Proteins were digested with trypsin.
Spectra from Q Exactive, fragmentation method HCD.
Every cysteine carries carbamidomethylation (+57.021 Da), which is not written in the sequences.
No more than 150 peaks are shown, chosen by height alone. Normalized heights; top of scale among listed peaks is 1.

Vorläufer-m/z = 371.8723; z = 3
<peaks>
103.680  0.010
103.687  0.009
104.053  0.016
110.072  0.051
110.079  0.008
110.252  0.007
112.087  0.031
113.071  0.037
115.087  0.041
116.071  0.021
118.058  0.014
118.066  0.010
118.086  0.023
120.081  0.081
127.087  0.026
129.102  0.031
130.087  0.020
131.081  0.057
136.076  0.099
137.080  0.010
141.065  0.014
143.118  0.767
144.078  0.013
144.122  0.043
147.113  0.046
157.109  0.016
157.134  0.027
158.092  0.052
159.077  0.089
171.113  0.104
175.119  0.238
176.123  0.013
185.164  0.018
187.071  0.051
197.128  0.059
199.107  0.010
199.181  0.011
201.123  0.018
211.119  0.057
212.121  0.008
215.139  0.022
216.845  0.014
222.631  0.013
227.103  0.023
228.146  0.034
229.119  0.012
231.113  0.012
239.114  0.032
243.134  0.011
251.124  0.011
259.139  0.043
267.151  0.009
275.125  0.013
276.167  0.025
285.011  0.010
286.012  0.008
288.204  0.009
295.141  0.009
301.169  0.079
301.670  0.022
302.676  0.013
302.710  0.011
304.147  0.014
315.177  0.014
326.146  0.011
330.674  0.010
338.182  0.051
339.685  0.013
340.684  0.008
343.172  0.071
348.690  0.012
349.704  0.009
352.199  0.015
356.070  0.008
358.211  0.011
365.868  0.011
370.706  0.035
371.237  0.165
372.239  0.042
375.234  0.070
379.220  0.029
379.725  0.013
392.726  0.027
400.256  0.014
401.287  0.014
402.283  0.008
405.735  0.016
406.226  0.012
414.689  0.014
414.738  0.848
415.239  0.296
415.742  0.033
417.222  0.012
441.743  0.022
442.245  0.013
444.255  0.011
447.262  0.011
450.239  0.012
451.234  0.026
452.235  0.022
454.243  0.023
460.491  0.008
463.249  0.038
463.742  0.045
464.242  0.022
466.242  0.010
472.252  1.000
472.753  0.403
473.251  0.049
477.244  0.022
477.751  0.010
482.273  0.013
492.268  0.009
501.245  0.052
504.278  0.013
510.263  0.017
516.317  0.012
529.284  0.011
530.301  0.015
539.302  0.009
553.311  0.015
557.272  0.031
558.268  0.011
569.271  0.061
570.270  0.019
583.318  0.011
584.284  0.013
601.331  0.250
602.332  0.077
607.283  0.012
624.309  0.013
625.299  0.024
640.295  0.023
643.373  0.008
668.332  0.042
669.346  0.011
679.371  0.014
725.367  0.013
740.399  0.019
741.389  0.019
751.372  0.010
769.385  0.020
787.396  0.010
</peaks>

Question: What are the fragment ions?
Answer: 175.119 y1, 276.167 y2, 375.234 y3, 504.278 y4, 601.331 y5, 301.169 y5++, 379.220 y6++, 414.738 y7++, 472.252 y8++, 171.113 b2, 157.109 y1-H2O, 158.092 y1-NH3, 259.139 y2-NH3, 358.211 y3-NH3, 583.318 y5-H2O, 740.399 y6-NH3, 405.735 y7-H2O++, 406.226 y7-NH3++, 463.249 y8-H2O++, 463.742 y8-NH3++, 143.118 a2, 365.868 precursor-H2O+++, 159.077 internal DA-CO, 187.071 internal DA, 199.107 internal PE-CO, 201.123 internal VT, 227.103 internal PE, 228.146 internal AR, 229.119 internal LD, 343.172 internal DAR, 454.243 internal ARPE, 482.273 internal RPEV, 112.087 imm R-NH3, 144.122 a2 iso1, 176.123 y1 iso1, 301.670 y5++ iso1, 379.725 y6++ iso1, 415.239 y7++ iso1, 415.742 y7++ iso2, 464.242 y8-NH3++ iso1, 472.753 y8++ iso1, 473.251 y8++ iso2, 602.332 y5 iso1

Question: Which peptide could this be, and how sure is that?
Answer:
* GLDARPEVTR | 99%

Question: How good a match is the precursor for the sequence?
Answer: The calculated m/z equals 371.8719; accordingly, the error equals +1.1 ppm.